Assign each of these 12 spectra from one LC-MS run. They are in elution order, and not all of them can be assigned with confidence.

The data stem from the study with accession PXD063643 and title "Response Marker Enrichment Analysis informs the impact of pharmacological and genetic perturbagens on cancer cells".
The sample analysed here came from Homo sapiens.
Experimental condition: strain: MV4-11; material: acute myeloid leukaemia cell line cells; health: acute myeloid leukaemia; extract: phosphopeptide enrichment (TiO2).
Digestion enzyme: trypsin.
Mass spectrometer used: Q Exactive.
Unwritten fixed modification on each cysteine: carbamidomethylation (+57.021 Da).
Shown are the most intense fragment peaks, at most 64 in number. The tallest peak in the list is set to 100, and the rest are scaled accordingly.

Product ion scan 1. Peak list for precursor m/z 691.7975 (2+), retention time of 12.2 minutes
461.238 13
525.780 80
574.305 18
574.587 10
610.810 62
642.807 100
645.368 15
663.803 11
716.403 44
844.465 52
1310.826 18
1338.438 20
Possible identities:
1) SM[Oxidation]S[Phospho]HQAAIASQR	moderate, 80%
2) S[Phospho]M[Oxidation]SHQAAIASQR	very low, 10%
Localization is not certain.
Interpreted peaks, assuming the first: precursor-H3PO4^2 642.807; y10-H3PO4^2 525.780; y8 844.465; y7 716.403; y6 645.368; y4 461.238

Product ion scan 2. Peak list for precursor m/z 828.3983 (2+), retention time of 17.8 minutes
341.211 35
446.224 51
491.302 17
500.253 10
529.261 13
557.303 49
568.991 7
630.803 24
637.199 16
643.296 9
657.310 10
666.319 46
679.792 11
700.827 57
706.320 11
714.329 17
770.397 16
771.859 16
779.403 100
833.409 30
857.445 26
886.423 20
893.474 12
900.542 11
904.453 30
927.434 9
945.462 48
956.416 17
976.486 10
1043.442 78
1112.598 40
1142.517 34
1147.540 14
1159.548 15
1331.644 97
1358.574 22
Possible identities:
1) ILATDVSSKNT[Phospho]PDSK	high, 95%
Interpreted peaks: precursor-H3PO4^2 779.403; y13-H3PO4 1331.644; y9 1043.442; y4 446.224; y9-H3PO4 945.462; y13-H3PO4^2 666.319; b11-H3PO4 1112.598; y10 1142.517; y12-H3PO4^2 630.803; y12 1358.574; y8 956.416; y14^2 771.859; y11-H3PO4 1159.548; y5-H3PO4 529.261; y12^2 679.792; y13-H2O^2 706.320; y6-H3PO4 643.296

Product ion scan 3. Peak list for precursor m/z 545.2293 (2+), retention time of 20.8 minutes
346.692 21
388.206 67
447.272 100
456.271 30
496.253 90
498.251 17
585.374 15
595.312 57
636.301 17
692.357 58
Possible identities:
1) SET[Phospho]PPHWR	high, 90%
2) S[Phospho]ETPPHWR	very low, 10%
Localization is not certain.
Interpreted peaks, assuming the first: y6-H3PO4^2 388.206; y5 692.357; y4 595.312; y3 498.251

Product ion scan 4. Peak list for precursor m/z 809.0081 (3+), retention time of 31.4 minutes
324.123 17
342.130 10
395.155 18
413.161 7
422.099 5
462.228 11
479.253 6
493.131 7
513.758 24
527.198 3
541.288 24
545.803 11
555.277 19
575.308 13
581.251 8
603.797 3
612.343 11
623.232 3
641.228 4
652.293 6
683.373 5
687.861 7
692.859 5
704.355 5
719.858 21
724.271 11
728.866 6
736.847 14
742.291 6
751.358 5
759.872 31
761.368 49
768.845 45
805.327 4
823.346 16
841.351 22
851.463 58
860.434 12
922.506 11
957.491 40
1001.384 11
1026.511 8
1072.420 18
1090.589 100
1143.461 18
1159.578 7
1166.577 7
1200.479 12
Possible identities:
1) EMEHNTVCAAGTS[Phospho]PVGEIGEEK	very high, 98%
Interpreted peaks: y7 761.368; y9 957.491; y10-H3PO4^2 513.758; b7 841.351; b10 1143.461; b9 1072.420; b7-H2O 823.346; y5 575.308; b11 1200.479; y8 860.434; y4 462.228; b6-H2O 724.271; b8 1001.384; y10-H3PO4 1026.511; y9^2 479.253; b6 742.291; y6 704.355; b5 641.228; b5-H2O 623.232; b4 527.198

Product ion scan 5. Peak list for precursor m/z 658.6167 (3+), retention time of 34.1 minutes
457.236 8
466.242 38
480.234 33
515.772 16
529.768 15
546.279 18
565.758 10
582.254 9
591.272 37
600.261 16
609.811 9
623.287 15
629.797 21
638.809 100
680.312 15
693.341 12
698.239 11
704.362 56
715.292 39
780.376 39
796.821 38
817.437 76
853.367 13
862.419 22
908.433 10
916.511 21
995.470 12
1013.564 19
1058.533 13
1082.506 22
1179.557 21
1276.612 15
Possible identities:
1) LGGS[Phospho]TSDPPSSQSFSFHR	low, 45%
2) LGGST[Phospho]SDPPSSQSFSFHR	very low, 35%
3) LGGSTS[Phospho]DPPSSQSFSFHR	very low, 20%
Localization is not certain.
Interpreted peaks, assuming the first: y11^2 638.809; y6 780.376; y9 1082.506; y11-H2O^2 629.797; y10 1179.557; y4 546.279; b7-H3PO4 600.261; y11 1276.612; y8 995.470; y5 693.341; b7 698.239; y7 908.433

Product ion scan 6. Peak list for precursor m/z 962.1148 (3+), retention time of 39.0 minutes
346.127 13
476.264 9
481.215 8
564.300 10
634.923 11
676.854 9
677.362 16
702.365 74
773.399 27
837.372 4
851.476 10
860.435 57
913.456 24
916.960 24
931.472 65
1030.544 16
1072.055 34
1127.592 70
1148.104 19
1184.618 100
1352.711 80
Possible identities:
1) SEEETS[Phospho]PLVTHQNPAGPVASAPELESK	moderate, 75%
2) SEEET[Phospho]SPLVTHQNPAGPVASAPELESK	very low, 10%
3) another sequence or form	very low, 15%
Localization is not certain.
Interpreted peaks, assuming the first: y12 1184.618; y14 1352.711; y6 702.365; y11 1127.592; y9 931.472; y8 860.435; y7 773.399; y9-H2O 913.456; y18^2 916.960; y10 1030.544; b3 346.127; y11^2 564.300; y14^2 676.854; y4 476.264; int THQN 481.215

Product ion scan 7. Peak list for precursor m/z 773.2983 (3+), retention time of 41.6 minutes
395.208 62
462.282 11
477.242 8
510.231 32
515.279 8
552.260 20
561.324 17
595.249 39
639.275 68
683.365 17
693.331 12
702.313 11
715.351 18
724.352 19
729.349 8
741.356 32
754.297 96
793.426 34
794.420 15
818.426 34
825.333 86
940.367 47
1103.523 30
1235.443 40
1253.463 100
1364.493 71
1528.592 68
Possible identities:
1) VVDYSQFQES[Phospho]DDADEDYGR	high, 95%
Interpreted peaks: y11-H3PO4 1253.463; y6 754.297; y7 825.333; y5 639.275; y13-H3PO4 1528.592; y3 395.208; y8 940.367; y4 510.231; b4 477.242

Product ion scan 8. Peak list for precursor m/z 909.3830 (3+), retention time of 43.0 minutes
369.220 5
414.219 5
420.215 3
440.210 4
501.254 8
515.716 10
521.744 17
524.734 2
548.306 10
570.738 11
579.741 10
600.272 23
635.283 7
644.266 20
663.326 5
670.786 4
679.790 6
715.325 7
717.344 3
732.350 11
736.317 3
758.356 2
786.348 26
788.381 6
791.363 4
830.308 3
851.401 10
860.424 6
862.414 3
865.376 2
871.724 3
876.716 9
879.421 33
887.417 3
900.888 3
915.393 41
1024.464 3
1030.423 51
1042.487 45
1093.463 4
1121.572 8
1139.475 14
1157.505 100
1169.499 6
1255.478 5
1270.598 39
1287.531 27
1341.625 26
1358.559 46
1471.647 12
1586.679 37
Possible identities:
1) GRAEGEWEDQEALDYFS[Phospho]DKESGK	very high, 99%
Interpreted peaks: y10-H3PO4 1157.505; b9 1030.423; b12 1358.559; y9-H3PO4 1042.487; b8 915.393; y11-H3PO4 1270.598; b14 1586.679; y8-H3PO4 879.421; b11 1287.531; y12-H3PO4 1341.625; b7 786.348; b6 600.272; b11^2 644.266; y9-H3PO4^2 521.744; b13 1471.647; y7-H3PO4 732.350; y9^2 570.738; b9^2 515.716; y5 548.306; b10^2 579.741; precursor-H3PO4^3 876.716; b12^2 679.790; b20-H3PO4^2 1169.499; y10 1255.478; y6 663.326; y8-H3PO4^2 440.210; b12-H2O^2 670.786; b13^2 736.317; y4 420.215; a7 758.356

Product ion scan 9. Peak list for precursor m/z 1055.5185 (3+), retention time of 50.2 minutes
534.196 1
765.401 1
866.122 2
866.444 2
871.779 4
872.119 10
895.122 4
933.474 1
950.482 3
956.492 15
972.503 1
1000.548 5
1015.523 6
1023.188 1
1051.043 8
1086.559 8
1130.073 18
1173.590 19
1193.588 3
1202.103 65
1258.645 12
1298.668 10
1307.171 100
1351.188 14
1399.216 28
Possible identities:
1) SLS[Phospho]PSPLGSSAASTALERPSFLSQTGHGVSR	moderate, 75%
2) S[Phospho]LSPSPLGSSAASTALERPSFLSQTGHGVSR	very low, 10%
Localization is not certain.
Interpreted peaks, assuming the first: y26^2 1307.171; y24^2 1202.103; y28^2 1399.216; y23^2 1173.590; y22^2 1130.073; y25^2 1258.645; y26-NH3^2 1298.668; y20^2 1051.043; y21^2 1086.559; y19^2 1015.523; y24-NH3^2 1193.588; b5-H2O 534.196

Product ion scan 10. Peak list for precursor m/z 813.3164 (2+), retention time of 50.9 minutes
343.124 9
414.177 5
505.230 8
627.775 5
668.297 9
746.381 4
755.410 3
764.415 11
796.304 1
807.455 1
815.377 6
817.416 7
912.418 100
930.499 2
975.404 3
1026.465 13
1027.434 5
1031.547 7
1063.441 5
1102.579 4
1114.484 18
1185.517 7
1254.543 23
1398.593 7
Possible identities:
1) SWS[Phospho]ASDPFYTNDR	high, 90%
2) S[Phospho]WSASDPFYTNDR	very low, 5%
Localization is not certain.
Interpreted peaks, assuming the first: y7 912.418; y11-H3PO4 1254.543; y9 1114.484; y5 668.297; y4 505.230; y10 1185.517; y6 815.377; y11-H3PO4^2 627.775; y8 1027.434; b4-H3PO4 414.177

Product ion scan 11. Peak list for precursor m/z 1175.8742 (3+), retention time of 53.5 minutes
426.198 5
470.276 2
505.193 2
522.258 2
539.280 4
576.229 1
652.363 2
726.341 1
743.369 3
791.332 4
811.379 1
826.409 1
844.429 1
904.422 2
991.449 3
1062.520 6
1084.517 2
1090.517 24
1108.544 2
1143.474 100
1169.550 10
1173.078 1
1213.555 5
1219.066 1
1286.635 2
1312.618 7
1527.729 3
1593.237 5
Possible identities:
1) REDFQDISVPVQEDELSKVEESSEIS[Phospho]PEPK	high, 85%
2) another sequence or form	very low, 15%
Interpreted peaks: b9 1090.517; b10-H2O 1169.550; y12-H3PO4 1312.618; a9 1062.520; y11-H3PO4 1213.555; b6 791.332; y5-H3PO4 539.280; b8 991.449; b11 1286.635; b7 904.422; y10-H3PO4 1084.517; y6-H3PO4 652.363

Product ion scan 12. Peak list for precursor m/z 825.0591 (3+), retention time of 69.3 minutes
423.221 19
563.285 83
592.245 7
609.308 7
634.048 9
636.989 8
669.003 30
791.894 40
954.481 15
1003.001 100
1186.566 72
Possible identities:
1) TS[Phospho]SLPPLDWPLPAHFGQCELK	very low, 25%
2) TSS[Phospho]LPPLDWPLPAHFGQCELK	very low, 15%
3) T[Phospho]SSLPPLDWPLPAHFGQCELK	very low, 15%
4) another sequence or form	low, 45%
Localization is not certain.
Interpreted peaks, assuming the first: y17^2 1003.001; y10 1186.566; y13^2 791.894; int PPLD 423.221; y16^2 954.481